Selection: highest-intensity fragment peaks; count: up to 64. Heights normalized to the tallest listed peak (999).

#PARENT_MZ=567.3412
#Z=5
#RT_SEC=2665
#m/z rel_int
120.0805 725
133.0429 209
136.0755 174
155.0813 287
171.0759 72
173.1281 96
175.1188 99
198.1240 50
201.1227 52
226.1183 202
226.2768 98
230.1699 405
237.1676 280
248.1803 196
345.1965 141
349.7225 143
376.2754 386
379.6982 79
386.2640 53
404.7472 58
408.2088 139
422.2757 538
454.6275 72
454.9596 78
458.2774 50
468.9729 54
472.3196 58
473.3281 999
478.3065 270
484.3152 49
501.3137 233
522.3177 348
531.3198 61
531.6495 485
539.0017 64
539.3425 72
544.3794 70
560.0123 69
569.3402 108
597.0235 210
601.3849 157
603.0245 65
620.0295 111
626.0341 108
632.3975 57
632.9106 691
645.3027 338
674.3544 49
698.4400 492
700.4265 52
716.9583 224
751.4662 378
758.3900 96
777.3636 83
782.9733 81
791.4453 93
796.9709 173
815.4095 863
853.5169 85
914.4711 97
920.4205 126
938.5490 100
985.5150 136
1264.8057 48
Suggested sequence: (+229.16)-RPK(+229.16)PLVDPAC(+57.02)ITSIQPGAPK(+229.16)
ID confidence: 99%
Modified residues: a TMT 6/10/11-plex tag on the N-terminus, a TMT 6/10/11-plex tag on K3, carbamidomethylation on C10 and a TMT 6/10/11-plex tag on K20
Molecular formula: C119[13C]12H221N30[15N]3O33S
Theoretical neutral mass: 2831.6664 Da
Intensity explained: 53%
Cleavages seen: 10 of 19
Source protein: Serine/threonine-protein kinase PAK 4 (PAK4, O96013)
Location: 49-68
Protein's organism: Homo sapiens
Labelled peaks:
* 376.2754 = y1
* 473.3281 = y2
* 237.1676 = y2++
* 601.3849 = y4
* 698.4400 = y5
* 349.7225 = y5++
* 1264.8057 = b7
* 632.9106 = b7++
* 422.2757 = b7+++
* 454.6275 = b8+++
* 716.9583 = b9++
* 478.3065 = b9+++
* 796.9709 = b10++
* 531.6495 = b10+++
* 853.5169 = b11++
* 569.3402 = b11+++
* 603.0245 = b12+++
* 938.5490 = b13-H2O++
* 155.0813 = internal-PG
* 173.1281 = internal-SI-CO
* 198.1240 = internal-QP-CO
* 201.1227 = internal-SI
* 226.1183 = internal-QP
* 133.0429 = immonium C(cam)
* 230.1699 = intact tag
* 454.9596 = b8+++ iso1

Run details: The origin of the sample is Homo sapiens. The sample: strain: SaOS-2; material: osteosarcoma cells; tmt mix: MST4 overexpression and empty vector control, three replicates each. The protein sample was treated with trypsin for digestion. The measurements used Orbitrap Fusion as the mass spectrometer and HCD for fragmentation.